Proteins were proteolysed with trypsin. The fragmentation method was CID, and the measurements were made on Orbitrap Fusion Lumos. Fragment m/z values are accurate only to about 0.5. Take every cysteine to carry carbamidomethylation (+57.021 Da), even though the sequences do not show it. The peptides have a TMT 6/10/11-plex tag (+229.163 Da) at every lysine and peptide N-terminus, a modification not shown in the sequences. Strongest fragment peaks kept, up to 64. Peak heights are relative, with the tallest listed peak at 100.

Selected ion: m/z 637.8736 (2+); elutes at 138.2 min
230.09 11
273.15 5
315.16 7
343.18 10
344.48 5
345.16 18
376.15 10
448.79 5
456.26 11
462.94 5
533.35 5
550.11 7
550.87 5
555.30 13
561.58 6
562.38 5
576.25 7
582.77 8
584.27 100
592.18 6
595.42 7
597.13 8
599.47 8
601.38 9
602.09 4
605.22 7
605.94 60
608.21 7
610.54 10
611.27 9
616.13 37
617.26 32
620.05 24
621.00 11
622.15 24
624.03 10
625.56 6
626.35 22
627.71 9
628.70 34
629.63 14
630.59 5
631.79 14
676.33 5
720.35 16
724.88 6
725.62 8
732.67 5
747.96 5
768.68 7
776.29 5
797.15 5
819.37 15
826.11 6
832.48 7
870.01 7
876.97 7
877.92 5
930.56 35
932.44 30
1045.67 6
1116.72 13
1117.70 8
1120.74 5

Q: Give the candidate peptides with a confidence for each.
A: LLVAVGSACR (0.99)

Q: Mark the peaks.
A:
628.70 p-H2O 2+
932.44 y9
626.35 b4
720.35 y7
819.37 y8
555.30 b3
456.26 b2
343.18 b1
550.11 y5
315.16 a1

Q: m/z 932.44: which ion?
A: Ion: y9. m/z: 932.44. Corresponds to the last 9 residues (LVAVGSACR), charge 1+.

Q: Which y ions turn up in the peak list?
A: y5, y7, y8 and y9.

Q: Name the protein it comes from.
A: Complement C8 gamma chain (C8g, A0A8I5ZP72), residues 88 to 97 (other genes whose proteins hold it: 2).

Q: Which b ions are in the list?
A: b1, b2, b3 and b4.